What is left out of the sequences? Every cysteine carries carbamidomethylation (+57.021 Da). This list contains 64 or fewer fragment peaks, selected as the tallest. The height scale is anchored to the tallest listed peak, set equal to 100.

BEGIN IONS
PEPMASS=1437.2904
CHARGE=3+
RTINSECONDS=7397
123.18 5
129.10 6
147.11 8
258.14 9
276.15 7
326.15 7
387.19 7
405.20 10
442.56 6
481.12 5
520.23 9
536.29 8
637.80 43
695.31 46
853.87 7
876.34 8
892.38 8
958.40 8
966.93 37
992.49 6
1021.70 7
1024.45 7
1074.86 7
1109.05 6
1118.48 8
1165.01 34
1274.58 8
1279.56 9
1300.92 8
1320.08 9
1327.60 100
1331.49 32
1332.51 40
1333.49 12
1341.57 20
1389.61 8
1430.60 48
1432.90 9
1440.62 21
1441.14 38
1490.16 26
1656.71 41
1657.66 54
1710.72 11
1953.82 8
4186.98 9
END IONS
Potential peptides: {"[Acetyl]-MDTSENRPENDVPEPPMPIADQVSNDDRPEGSVEDEEK": 0.90}
PTMs: acetylation on the N-terminus | Error: -1.2 ppm | Intensity explained: 67% | Bond coverage: 15 of 37 | From protein: Apoptotic chromatin condensation inducer in the nucleus (ACIN1, Q9UKV3) | Position in protein: 774-811 | Neutral mass: 4308.849 Da | Order not fixed by the main ion series: M1-R7, P8-D11, P13-E14, P15-M17, P18-A20, Q22-D26, P29-E30, G31-E34
Peak labels: 129.10 -> y1-H2O | 147.11 -> y1 | 258.14 -> y2-H2O | 276.15 -> y2 | 326.15 -> PPM internal | 387.19 -> y3-H2O | 405.20 -> y3 | 520.23 -> y4 | 536.29 -> PPMPI internal | 637.80 -> y11^2 | 695.31 -> y12^2 | 876.34 -> b7 | 892.38 -> y8 | 958.40 -> y17-NH3^2 | 966.93 -> y17^2 | 1024.45 -> y18^2 | 1118.48 -> y10 | 1165.01 -> y21^2 | 1274.58 -> y11 | 1327.60 -> y24^2 | 1331.49 -> b11 | 1389.61 -> y12 | 1430.60 -> b12 | 1440.62 -> y26^2 | 1490.16 -> y27^2 | 1656.71 -> b14

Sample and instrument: The sample material stems from Homo sapiens. The sample: method: Q Exactive, LC-MS/MS. Fragmentation by HCD.